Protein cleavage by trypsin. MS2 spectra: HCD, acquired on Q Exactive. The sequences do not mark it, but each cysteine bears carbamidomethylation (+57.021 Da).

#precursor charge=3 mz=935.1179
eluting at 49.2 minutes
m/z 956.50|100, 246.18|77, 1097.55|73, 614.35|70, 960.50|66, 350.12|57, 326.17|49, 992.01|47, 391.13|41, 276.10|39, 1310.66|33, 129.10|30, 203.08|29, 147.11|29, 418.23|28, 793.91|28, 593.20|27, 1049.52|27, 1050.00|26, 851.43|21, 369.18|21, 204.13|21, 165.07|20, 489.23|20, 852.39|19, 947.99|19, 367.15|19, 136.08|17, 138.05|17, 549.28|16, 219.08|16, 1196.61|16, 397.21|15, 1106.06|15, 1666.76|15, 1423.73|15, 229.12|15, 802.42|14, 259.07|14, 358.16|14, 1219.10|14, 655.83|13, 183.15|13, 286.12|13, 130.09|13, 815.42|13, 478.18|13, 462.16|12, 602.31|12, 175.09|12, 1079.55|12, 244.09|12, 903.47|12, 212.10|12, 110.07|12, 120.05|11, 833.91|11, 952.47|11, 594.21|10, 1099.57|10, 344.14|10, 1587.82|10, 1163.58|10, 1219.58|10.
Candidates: {"M(ox)AMQDLDAPIDYINVHGTSTPVGDVK": "uncertain, 50%", "MAM(ox)QDLDAPIDYINVHGTSTPVGDVK": "uncertain, 45%"}
Precursor neutral mass: 2802.332 Da
Fragment assignments (best match):
y1: 147.11
y2: 246.18
y4: 418.23
y6: 614.35
y8: 802.42
y9: 903.47
y10: 960.50
y11: 1097.55
y11²⁺: 549.28
y12: 1196.61
y13: 1310.66
y13²⁺: 655.83
y14: 1423.73
y15²⁺: 793.91
y16²⁺: 851.43
y18²⁺: 956.50
y19²⁺: 992.01
y20²⁺: 1049.52
y21²⁺: 1106.06
y22²⁺: 1163.58
b2: 219.08
b3: 350.12
b4: 478.18
b5: 593.20
y1-H2O: 129.10
y1-NH3: 130.09
y11-H2O: 1079.55
y18-NH3²⁺: 947.99
y23-NH3²⁺: 1219.10
b3-CH4SO: 286.12
a1: 120.05
AM-CO internal: 175.09
AM internal: 203.08
DL internal: 229.12
QD internal: 244.09
PID internal: 326.17
DLD internal: 344.14
PVGD internal: 369.18
LDAP internal: 397.21
PIDY internal: 489.23
PIDYI internal: 602.31
immonium H: 110.07
immonium Y: 136.08